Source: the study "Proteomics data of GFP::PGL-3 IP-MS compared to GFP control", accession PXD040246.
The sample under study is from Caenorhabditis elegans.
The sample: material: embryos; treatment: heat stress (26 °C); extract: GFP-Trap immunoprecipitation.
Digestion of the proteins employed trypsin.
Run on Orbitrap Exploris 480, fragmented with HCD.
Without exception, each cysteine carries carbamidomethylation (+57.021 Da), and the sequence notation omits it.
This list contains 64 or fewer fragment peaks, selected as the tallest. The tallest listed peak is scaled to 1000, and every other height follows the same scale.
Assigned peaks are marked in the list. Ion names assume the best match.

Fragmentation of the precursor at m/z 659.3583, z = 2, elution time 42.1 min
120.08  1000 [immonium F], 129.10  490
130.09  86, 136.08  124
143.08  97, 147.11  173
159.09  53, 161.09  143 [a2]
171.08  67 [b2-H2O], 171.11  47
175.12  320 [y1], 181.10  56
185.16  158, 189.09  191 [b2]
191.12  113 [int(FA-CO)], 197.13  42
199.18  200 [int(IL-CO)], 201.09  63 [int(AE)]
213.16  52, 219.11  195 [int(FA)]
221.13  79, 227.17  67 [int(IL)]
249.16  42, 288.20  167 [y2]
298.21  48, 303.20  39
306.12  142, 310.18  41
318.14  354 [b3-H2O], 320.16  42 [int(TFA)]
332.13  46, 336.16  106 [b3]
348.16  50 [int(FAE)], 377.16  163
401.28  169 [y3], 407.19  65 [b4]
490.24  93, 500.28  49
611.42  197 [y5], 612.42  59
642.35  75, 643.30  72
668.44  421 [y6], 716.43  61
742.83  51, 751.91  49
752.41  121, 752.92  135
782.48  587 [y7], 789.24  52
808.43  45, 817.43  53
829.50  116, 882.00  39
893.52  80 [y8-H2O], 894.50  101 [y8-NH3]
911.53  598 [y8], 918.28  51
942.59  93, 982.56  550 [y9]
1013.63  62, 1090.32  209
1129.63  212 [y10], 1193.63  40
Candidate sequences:
#1 STFAENGPILIR (0.90)
Modified residues: none | Calculated mass: 1316.7089 Da | Matched intensity: 63% | Bonds covered: 9 of 11 | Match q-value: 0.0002 | Observed mass: 1316.702 Da | Residues whose order the peaks leave open: S1-T2, P8-I9